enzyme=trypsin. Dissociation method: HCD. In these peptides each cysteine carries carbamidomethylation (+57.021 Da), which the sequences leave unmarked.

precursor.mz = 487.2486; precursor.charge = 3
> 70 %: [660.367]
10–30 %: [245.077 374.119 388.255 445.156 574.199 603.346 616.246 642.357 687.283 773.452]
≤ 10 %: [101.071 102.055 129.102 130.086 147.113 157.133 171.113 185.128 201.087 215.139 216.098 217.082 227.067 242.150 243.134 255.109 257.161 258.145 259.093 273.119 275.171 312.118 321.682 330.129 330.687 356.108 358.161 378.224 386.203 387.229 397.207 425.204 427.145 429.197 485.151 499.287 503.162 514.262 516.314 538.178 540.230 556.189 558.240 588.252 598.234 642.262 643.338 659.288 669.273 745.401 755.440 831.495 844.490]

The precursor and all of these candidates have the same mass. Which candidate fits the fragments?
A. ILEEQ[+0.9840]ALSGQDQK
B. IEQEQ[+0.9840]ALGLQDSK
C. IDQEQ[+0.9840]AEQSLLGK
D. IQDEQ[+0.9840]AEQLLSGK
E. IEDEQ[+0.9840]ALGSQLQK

It is E, IEDEQ[+0.9840]ALGSQLQK. Tally of matched b and y ions: 2 for A, 2 for B, 1 for C, 2 for D and 14 for E.

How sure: 99%
Annotation: imm Q = 101.071 | imm E = 102.055 | y1-H2O = 129.102 | y1-NH3 = 130.086 | y1 = 147.113 | internal AL-CO = 157.133 | internal LG = 171.113 | internal AL = 185.128 | internal Q[+0.9840]A = 201.087 | a2 = 215.139 | internal SQ = 216.098 | internal ED-CO = 217.082 | internal ED-H2O = 227.067 | internal QL = 242.150 | b2 = 243.134 | internal ED = 245.077 | internal GSQ-H2O = 255.109 | y2-H2O = 257.161 | y2-NH3 = 258.145 | internal EQ[+0.9840] = 259.093 | internal GSQ = 273.119 | y2 = 275.171 | internal EQ[+0.9840]A-H2O = 312.118 | y6-H2O^2 = 321.682 | internal EQ[+0.9840]A = 330.129 | y6^2 = 330.687 | internal EDE-H2O = 356.108 | b3 = 358.161 | internal EDE = 374.119 | y7-H2O^2 = 378.224 | internal LGSQ = 386.203 | y7^2 = 387.229 | y3 = 388.255 | internal DEQ[+0.9840]A = 445.156 | y4-NH3 = 499.287 | internal EDEQ[+0.9840] = 503.162 | y4 = 516.314 | a5 = 588.252 | b5-H2O = 598.234 | y5 = 603.346 | b5 = 616.246 | y6-H2O = 642.357 | y6-NH3 = 643.338 | a6 = 659.288 | y6 = 660.367 | b6-H2O = 669.273 | b6 = 687.283 | y7-H2O = 755.440 | y7 = 773.452 | y8 = 844.490